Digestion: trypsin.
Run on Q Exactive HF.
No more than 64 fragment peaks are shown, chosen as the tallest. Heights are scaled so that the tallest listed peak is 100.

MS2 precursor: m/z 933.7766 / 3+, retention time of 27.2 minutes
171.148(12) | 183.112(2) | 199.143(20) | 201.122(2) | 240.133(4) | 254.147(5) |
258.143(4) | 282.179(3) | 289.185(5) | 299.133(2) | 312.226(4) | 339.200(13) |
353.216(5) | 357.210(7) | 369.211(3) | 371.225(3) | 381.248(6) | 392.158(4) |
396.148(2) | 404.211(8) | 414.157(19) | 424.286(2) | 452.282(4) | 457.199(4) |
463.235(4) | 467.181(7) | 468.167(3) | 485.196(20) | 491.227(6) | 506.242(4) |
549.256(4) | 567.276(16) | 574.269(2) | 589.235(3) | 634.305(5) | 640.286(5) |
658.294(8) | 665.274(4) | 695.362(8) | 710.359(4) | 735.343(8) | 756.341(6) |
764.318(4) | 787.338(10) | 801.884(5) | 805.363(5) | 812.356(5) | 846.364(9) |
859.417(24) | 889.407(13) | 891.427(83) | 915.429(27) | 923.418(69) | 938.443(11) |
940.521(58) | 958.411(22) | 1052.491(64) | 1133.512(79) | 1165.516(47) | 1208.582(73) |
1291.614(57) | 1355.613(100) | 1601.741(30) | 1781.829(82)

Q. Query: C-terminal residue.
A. Lysine (K)

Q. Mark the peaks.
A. 1355.613: y12, 891.427: y16-CH4SO²⁺, 1781.829: y16-CH4SO, 1133.512: y21-CH4SO²⁺, 1208.582: y11, 923.418: y16²⁺, 1052.491: y9, 1291.614: y12-CH4SO, 1165.516: y21²⁺, 1601.741: y14, 199.143: b2, 485.196: int. PSNDA, 414.157: int. PSND, 567.276: y5, 171.148: a2, 938.443: y8, 695.362: y6, 404.211: y4, 381.248: b4-H2O, 491.227: int. PM(+15.99)FV, 289.185: y3, 457.199: int. VNNE, 240.133: int. EK-H2O, 549.256: y5-H2O, 312.226: b3, 452.282: b5-H2O, 258.143: int. EK, 392.158: int. PM(+15.99)F, 369.211: int. ISAP, 371.225: int. VISA, 201.122: y2-NH3, 299.133: int. PSN

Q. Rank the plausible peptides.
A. VVISAPSNDAPM(+15.99)FVM(+15.99)GVNNEKYDAAK (prob. 99%)

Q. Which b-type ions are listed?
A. b2 and b3.

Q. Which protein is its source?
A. Glyceraldehyde-3-phosphate dehydrogenase (PPAR00522_LOCUS9514, A0A7S0V1G1, Polytomella parva), residues 146 to 171; it is shared, with other genes numbering 1.